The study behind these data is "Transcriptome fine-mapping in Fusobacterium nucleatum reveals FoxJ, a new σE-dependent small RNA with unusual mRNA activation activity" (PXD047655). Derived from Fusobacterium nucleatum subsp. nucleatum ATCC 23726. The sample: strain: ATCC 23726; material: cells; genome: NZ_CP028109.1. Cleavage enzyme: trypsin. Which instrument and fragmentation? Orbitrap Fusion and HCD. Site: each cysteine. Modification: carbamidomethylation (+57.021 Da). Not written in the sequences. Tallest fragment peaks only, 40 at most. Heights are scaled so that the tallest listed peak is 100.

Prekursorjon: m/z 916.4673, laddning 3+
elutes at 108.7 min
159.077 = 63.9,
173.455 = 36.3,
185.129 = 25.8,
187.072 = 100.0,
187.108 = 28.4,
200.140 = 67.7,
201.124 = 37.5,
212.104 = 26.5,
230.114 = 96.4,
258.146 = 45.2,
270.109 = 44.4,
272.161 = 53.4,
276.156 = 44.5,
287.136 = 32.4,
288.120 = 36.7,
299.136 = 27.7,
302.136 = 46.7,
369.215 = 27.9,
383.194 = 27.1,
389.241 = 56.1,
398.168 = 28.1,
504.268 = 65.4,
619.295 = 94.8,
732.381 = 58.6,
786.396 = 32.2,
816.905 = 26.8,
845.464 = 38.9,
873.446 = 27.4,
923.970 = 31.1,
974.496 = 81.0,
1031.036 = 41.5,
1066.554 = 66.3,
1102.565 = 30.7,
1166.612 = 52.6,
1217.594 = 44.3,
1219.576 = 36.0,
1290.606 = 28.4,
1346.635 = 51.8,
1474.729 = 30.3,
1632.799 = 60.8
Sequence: GETQSLAITTLGTKEDEQLIDDLEK (99%)
Modifications: none | Error: +1.5 ppm | Cleavages seen: 19 of 24 | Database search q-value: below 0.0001 | Protein match: Polyribonucleotide nucleotidyltransferase (pnp, Q8RIA1) | Location: 359-383 | Order not shown by the fragments: G1-E2, S5-L6, G12-T13, E17-Q18, E24-K25
Peaks accounted for:
* 159.077 = a2
* 185.129 = internal LA
* 187.072 = b2
* 201.124 = internal SL
* 212.104 = internal TQ-H2O
* 230.114 = internal TQ
* 258.146 = y2-H2O
* 270.109 = b3-H2O
* 272.161 = internal SLA
* 276.156 = y2
* 288.120 = b3
* 389.241 = y3
* 398.168 = b4-H2O
* 504.268 = y4
* 619.295 = y5
* 732.381 = y6
* 816.905 = y14 2+
* 845.464 = y7
* 873.446 = y15 2+
* 923.970 = y16 2+
* 974.496 = y17 2+
* 1031.036 = y18 2+
* 1066.554 = y19 2+
* 1102.565 = y9
* 1166.612 = y21 2+
* 1217.594 = y10
* 1346.635 = y11
* 1474.729 = y12
* 1632.799 = y14